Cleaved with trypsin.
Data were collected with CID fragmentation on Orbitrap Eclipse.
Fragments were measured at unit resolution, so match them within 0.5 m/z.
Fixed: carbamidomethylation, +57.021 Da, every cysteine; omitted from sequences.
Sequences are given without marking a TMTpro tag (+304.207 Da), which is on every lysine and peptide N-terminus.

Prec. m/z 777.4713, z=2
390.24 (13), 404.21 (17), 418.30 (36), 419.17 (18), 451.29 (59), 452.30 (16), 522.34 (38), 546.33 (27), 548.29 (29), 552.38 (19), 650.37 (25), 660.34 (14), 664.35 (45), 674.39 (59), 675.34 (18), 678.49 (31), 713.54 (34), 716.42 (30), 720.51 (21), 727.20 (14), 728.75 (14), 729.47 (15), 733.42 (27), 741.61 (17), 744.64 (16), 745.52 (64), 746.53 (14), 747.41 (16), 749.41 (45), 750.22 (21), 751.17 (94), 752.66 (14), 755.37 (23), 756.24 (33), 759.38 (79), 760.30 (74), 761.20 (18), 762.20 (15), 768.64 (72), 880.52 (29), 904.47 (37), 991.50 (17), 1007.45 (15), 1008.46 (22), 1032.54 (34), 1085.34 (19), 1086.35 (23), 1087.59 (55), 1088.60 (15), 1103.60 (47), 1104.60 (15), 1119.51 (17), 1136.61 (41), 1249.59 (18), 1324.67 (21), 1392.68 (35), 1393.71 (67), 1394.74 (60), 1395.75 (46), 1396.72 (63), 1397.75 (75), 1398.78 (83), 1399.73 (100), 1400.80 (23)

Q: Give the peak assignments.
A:
y1: 451.29
y2: 522.34
y3: 650.37
y5: 880.52
y6: 1008.46
y7: 1136.61
b1: 418.30
b2: 546.33
b3: 674.39
b5: 904.47
b6: 1032.54
b7: 1103.60
y6-NH3: 991.50
b4-H2O: 755.37
a1: 390.24
prec-H2O^2: 768.64
y1 iso1: 452.30
b3 iso1: 675.34
b7 iso1: 1104.60

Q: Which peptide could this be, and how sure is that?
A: LQQVMQAK
Match confidence: 98%

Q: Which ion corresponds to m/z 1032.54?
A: m/z 1032.54, ion b6, the first 6 residues (LQQVMQ), charge 1+.

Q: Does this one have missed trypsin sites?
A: Count: 0.